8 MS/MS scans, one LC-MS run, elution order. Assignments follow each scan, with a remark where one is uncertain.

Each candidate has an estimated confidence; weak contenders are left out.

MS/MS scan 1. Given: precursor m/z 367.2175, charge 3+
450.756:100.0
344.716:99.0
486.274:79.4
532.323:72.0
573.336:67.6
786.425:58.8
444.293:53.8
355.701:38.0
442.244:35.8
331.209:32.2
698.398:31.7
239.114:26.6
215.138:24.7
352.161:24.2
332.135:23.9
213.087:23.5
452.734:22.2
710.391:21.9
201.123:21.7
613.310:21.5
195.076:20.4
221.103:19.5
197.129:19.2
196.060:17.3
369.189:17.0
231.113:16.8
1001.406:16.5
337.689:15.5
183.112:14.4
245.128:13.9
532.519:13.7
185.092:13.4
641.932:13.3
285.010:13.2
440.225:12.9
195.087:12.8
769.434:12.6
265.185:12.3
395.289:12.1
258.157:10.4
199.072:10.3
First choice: KAPDRPFIR
Reliability: 75%
Next best: none
Ion assignments: [(532.323, "y4"), (344.716, "y5 2+ +R"), (450.756, "y7 2+ +PD"), (486.274, "y8 2+ +A"), (258.157, "y4-NH3 2+"), (786.425, "y6-NH3"), (442.244, "y7-NH3 2+"), (183.112, "b2-NH3"), (369.189, "internal PDR"), (440.225, "internal APDR"), (613.310, "internal PDRPF")]

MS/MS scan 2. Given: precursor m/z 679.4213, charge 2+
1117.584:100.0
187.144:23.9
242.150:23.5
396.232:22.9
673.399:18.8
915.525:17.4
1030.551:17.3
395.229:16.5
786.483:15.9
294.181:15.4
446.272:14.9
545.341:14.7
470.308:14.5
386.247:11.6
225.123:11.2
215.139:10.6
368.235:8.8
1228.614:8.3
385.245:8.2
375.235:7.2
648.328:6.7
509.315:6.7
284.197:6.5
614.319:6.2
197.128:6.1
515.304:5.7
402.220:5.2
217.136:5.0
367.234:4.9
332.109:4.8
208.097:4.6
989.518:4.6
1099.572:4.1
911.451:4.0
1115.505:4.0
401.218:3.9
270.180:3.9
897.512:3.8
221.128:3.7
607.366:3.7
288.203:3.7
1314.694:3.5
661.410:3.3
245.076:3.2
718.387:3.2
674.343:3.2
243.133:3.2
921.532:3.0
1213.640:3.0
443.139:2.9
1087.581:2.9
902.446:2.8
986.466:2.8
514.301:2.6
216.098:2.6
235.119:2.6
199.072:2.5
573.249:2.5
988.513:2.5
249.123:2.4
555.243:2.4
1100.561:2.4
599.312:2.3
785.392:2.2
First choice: unassigned
Part of the spectrum fits: LQSDELQVASIR (2+, m/z 679.87): b2 242.150, y2 288.203, y3 375.235, y4 446.272, y5 545.341, b5 573.249, y6 673.399, y7 786.483, y8 915.525, y9 1030.551, y10 1117.584

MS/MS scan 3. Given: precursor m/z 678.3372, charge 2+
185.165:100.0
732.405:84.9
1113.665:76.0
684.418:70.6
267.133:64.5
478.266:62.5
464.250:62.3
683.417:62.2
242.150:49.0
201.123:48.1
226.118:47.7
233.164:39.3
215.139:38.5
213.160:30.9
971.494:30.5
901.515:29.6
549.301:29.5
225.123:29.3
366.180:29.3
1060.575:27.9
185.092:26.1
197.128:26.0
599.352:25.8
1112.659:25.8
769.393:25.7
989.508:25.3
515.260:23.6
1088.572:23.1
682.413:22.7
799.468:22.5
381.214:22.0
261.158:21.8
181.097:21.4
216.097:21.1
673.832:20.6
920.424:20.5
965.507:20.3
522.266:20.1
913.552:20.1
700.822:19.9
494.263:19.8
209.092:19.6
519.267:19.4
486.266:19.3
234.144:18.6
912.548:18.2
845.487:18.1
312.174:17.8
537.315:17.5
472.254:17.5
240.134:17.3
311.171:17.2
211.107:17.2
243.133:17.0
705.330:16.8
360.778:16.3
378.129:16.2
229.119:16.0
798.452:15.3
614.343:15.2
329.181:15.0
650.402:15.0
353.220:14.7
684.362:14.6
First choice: no peptide assigned

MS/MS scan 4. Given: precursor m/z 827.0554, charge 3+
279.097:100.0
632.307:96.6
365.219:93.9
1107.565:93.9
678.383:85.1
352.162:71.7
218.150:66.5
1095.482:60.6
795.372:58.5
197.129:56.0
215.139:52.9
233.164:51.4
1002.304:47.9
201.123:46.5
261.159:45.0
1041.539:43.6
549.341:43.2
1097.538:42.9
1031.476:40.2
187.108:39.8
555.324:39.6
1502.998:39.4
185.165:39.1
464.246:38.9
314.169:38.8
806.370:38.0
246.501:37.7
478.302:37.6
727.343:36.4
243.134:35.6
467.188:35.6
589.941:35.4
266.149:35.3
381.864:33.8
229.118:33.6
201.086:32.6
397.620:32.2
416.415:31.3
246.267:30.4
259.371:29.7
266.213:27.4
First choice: unassigned
Part of the spectrum fits: KM[Oxidation]QEVYDANFENDSLEALFAK (3+, m/z 826.72): y2 218.150, y3 365.219, y4 478.302, y5 549.341, b5 632.307, y6 678.383, b6 795.372, b9 1095.482, y10 1107.565

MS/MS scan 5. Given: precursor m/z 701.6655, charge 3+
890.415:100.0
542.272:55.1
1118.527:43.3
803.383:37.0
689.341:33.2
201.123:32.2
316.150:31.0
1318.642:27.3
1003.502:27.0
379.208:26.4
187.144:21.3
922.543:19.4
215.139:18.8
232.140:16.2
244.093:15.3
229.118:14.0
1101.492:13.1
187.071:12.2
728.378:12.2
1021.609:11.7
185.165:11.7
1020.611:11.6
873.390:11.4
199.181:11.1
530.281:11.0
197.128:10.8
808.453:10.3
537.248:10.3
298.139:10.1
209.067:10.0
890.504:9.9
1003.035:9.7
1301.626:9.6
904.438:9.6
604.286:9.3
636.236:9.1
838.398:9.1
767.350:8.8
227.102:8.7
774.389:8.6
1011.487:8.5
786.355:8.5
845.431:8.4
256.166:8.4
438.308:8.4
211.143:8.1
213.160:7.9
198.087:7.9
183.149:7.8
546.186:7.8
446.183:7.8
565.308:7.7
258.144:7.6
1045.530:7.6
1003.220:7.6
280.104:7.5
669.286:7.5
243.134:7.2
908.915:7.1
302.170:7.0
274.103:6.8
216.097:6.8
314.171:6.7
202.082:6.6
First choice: unknown

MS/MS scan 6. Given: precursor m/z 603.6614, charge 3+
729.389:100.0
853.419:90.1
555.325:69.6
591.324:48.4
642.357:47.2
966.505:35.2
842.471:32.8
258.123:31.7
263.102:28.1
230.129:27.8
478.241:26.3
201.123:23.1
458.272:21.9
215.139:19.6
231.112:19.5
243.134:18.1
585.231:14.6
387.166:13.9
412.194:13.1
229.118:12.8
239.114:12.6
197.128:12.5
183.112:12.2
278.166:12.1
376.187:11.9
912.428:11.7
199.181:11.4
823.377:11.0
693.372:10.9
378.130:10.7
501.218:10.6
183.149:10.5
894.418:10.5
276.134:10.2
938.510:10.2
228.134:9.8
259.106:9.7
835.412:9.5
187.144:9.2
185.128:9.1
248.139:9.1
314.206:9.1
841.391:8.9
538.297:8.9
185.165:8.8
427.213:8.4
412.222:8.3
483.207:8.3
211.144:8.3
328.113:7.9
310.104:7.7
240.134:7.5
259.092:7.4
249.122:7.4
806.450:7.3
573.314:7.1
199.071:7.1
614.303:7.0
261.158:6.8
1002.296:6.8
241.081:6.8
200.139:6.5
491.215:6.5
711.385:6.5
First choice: none found

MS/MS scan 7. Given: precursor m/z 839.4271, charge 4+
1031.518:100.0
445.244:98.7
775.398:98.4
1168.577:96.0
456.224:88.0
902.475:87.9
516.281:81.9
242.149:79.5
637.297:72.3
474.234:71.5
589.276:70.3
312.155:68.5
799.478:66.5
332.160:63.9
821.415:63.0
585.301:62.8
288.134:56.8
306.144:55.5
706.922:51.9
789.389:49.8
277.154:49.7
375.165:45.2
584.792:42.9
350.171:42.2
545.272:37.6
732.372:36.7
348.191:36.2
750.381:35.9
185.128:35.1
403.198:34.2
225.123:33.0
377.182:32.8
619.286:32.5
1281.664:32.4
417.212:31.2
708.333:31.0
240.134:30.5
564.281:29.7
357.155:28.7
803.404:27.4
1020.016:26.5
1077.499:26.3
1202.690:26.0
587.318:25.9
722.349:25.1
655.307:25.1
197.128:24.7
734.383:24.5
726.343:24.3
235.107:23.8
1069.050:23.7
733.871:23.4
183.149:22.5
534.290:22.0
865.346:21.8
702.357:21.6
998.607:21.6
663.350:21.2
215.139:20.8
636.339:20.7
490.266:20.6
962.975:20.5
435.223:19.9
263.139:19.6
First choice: no confident match

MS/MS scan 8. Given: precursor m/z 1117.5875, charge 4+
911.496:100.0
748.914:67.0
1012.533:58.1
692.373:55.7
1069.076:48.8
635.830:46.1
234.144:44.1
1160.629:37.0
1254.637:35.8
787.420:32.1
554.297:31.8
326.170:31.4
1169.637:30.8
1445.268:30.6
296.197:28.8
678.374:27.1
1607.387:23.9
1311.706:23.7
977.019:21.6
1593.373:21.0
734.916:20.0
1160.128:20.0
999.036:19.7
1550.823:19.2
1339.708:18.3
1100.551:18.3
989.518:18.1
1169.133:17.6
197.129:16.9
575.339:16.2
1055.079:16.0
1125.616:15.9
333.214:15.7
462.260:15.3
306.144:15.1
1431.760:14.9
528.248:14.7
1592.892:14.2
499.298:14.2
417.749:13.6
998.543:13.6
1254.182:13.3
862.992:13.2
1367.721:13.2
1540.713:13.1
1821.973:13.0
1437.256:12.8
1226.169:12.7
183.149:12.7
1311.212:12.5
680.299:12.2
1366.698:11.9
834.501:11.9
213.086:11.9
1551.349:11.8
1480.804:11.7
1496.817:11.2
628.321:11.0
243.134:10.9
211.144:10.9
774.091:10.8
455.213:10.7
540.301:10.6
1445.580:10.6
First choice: not identified

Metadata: The material is from Chlorobaculum tepidum TLS. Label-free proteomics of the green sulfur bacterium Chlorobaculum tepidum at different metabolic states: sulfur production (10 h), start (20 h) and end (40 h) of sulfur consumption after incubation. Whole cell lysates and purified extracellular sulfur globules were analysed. Sample details: material: whole cell lysate; time: 20 hours post incubation. Enzymatic digestion was performed using trypsin. Fragmentation type: HCD.